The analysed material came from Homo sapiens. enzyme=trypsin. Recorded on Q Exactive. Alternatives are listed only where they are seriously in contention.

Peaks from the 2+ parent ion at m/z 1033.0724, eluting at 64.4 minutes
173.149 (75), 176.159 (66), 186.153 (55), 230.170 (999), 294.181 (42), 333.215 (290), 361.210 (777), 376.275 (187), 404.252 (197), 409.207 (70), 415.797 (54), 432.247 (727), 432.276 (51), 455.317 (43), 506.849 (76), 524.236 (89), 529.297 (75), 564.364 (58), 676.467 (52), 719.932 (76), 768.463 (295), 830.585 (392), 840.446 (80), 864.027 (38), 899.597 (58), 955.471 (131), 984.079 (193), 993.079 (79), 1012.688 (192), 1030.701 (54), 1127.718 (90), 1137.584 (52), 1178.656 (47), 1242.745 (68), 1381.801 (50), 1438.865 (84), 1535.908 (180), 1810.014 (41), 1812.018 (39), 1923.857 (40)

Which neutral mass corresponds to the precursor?
2064.130 Da; that is (m/z − 1.00728) times 2.

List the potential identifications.
(tmt)-MAPPVDDLS(ph)PK(tmt)K(tmt)
Reliability: high, 99%

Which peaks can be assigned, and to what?
230.170 whole tag
361.210 b1
432.247 b2
830.585 y3
768.463 y10-H3PO4 2+
333.215 a1
404.252 a2
984.079 parent-H3PO4 2+
1012.688 y5-H3PO4
376.275 y1
1535.908 y10-H3PO4
955.471 b7
1127.718 y6-H3PO4
524.236 PPVDD internal
1438.865 y9-H3PO4
840.446 b6
719.932 y9-H3PO4 2+
529.297 b3
409.207 PPVD internal
1242.745 y7-H3PO4
564.364 y6-H3PO4 2+
899.597 y4-H3PO4
1137.584 b9-H3PO4
455.317 PK(tmt) internal
294.181 PPV internal

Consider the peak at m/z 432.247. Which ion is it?
m/z 432.247 represents b2, namely the first 2 residues (MA), charge 1+.

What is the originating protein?
PHD finger protein 3 (PHF3, Q92576), residues 1125 to 1136.

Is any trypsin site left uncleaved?
Total missed: 1 (after K11).